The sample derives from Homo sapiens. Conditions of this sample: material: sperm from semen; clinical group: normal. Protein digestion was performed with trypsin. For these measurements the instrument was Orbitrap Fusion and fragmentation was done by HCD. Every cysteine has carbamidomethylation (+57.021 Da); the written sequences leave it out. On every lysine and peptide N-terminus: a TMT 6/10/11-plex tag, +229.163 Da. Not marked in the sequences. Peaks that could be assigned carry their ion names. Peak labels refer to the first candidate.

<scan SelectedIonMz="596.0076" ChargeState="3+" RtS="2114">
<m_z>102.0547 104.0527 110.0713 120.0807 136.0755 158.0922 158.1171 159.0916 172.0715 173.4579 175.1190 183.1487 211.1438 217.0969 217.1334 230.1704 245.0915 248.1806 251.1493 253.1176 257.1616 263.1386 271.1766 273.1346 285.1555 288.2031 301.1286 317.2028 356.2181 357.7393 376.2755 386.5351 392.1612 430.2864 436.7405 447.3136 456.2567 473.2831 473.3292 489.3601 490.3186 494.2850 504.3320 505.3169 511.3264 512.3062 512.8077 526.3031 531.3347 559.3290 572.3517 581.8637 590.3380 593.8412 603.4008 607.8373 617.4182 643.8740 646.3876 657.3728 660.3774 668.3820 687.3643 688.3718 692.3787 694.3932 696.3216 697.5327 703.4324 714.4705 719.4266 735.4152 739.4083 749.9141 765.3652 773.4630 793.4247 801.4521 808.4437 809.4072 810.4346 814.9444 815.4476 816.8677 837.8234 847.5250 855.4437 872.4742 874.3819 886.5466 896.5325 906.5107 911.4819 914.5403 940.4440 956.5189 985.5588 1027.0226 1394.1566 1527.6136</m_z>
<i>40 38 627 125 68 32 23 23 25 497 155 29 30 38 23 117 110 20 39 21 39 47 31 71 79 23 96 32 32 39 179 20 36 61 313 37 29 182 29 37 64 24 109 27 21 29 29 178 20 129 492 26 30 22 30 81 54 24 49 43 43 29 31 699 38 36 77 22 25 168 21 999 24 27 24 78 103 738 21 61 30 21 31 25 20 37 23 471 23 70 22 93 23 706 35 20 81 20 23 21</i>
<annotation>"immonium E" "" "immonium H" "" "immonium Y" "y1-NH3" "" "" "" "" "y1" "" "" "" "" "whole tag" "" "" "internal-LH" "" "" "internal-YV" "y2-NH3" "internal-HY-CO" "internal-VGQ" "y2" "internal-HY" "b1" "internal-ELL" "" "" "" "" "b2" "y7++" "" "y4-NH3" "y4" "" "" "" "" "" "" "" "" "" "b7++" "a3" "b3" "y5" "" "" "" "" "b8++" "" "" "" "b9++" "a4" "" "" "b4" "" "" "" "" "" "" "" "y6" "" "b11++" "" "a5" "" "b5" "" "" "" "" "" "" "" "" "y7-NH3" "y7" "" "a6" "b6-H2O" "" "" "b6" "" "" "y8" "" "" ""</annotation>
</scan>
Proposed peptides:
* SLEELLHYVGQLR [0.99]
PTMs: only the fixed ones; Chemical formula: C78[13C]4H133N20[15N]O23; Calculated mass: 1784.9988 Da; Error: +1.2 ppm; Explained intensity: 70%; Bond coverage: 11 of 12; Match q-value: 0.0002; Protein match: E3 ubiquitin-protein transferase RMND5B (RMND5B, Q96G75); Measured neutral mass: 1785.001 Da; Stretches of unproven order: G10-Q11